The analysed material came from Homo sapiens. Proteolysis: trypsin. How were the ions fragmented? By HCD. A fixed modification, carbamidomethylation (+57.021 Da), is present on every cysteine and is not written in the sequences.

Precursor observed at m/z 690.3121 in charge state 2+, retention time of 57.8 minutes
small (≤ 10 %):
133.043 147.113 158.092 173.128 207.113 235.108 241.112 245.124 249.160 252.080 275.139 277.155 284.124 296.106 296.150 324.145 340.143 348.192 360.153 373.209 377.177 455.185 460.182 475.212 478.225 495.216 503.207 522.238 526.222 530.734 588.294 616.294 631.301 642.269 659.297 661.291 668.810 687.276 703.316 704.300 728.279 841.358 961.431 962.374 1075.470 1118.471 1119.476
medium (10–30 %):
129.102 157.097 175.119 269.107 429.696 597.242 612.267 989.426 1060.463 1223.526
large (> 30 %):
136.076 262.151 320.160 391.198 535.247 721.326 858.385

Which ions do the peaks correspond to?
262.151 y(2), 721.326 y(6), 320.160 b(2), 858.385 y(7), 535.247 y(5), 136.076 Imm-Y, 391.198 b(3), 1060.463 y(9), 989.426 y(8), 129.102 a(1), 429.696 y(7)^2+, 157.097 b(1), 269.107 internal MH, 612.267 y(10)^2+, 175.119 y(1), 1223.526 y(10), 324.145 internal HW, 296.150 internal HW-28, 340.143 internal AMH, 495.216 y(8)^2+, 235.108 internal YA, 530.734 y(9)^2+, 245.124 y(2)-17, 659.297 b(5), 207.113 internal YA-28, 241.112 internal MH-28, 503.207 internal YAMH, 460.182 internal WGTD, 478.225 y(4), 158.092 y(1)-17, 1119.476 b(9) 13C, 455.185 internal MHW, 704.300 y(6)-17, 377.177 y(3), 1118.471 b(9), 360.153 y(3)-17, 703.316 y(6)-18, 841.358 y(7)-17, 522.238 b(4), 631.301 a(5), 526.222 internal AMHW

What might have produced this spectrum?
- (carb)-IYAMHWGTDSR, 99%

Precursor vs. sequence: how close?
The calculated m/z comes out at 690.3117, for an error of +0.6 ppm.

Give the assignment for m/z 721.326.
Peak m/z 721.326 -> y(6): the last 6 residues (WGTDSR), charge 1+.

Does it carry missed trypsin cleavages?
No missed sites.